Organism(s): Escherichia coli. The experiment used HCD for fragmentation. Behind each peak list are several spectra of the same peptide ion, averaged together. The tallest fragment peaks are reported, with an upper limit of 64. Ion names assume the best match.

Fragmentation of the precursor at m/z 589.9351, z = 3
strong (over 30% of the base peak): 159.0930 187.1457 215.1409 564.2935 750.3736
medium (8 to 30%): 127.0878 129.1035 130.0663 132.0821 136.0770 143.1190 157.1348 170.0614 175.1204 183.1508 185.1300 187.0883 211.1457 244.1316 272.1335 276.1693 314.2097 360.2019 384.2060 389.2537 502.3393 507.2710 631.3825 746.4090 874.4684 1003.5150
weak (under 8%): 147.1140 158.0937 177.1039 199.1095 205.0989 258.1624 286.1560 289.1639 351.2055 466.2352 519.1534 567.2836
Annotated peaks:
* 175.1204 = y1
* 289.1639 = y2
* 360.2019 = y3
* 507.2710 = y4
* 564.2935 = y5
* 750.3736 = y6
* 215.1409 = b2
* 314.2097 = b3
* 158.0937 = y1-17
* 187.1457 = a2
* 177.1039 = internal GF-28
* 205.0989 = internal GF
* 258.1624 = internal VW-28
* 286.1560 = internal VW
* 519.1534 = internal C(cam)DNE
* 159.0930 = W immonium
Suggested sequence: TLVWC(cam)DNEWGFANR (confidence 99%)
Modified residues: carbamidomethylation on C5 | Formula: C79H110N22O23S | Backbone bonds with an ion: 8 of 13 | From protein: D-erythrose-4-phosphate dehydrogenase (epd, P0A9B6) | Protein positions: 312-325 | Taxon: Escherichia coli | Residues the ladder does not order: T1-L2, W4-E8